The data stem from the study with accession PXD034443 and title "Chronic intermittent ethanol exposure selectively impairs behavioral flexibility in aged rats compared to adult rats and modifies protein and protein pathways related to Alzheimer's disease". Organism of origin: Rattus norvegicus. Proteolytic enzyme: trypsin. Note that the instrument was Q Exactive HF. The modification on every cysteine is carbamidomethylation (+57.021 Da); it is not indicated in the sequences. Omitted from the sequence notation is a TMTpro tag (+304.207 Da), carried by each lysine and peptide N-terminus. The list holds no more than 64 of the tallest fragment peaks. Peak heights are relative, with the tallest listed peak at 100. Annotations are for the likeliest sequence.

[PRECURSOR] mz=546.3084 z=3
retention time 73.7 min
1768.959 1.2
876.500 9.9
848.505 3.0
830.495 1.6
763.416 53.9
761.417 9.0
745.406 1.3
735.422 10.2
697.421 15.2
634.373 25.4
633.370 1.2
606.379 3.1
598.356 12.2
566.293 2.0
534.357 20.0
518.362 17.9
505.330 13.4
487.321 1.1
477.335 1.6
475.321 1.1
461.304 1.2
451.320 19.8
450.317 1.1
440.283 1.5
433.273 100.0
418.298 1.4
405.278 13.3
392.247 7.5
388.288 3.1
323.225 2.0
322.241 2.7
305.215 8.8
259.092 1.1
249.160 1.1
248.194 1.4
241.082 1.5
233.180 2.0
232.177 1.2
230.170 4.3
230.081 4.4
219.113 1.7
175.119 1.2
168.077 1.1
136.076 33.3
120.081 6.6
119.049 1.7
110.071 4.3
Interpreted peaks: immonium Y = 136.076, internal EE-H2O = 241.082, internal EE = 259.092, whole tag = 305.215, b(1) = 392.247, y(1) = 451.320, a(2) = 477.335, b(2)-H2O = 487.321, b(2) = 505.330, y(2)-CH4SO = 534.357, y(2) = 598.356, a(3) = 606.379, b(3) = 634.373, y(3)-CH4SO = 697.421, a(4) = 735.422, b(4)-H2O = 745.406, y(3) = 761.417, b(4) = 763.416, a(5) = 848.505, b(5) = 876.500
First choice: SLEEIYM[Oxidation]K
Est. probability: 99%
Other contenders: none close
Chemical formula: C61[13C]14H123N11[15N]4O22S; Calculated monoisotopic mass: 1635.9039 Da; Precursor mass error: -0.3 ppm; Protein match: Protein IMPACT (Impact, Q5GFD9); Organism: Rattus norvegicus; Precursor neutral mass: 1635.903 Da; Order not shown by the fragments: none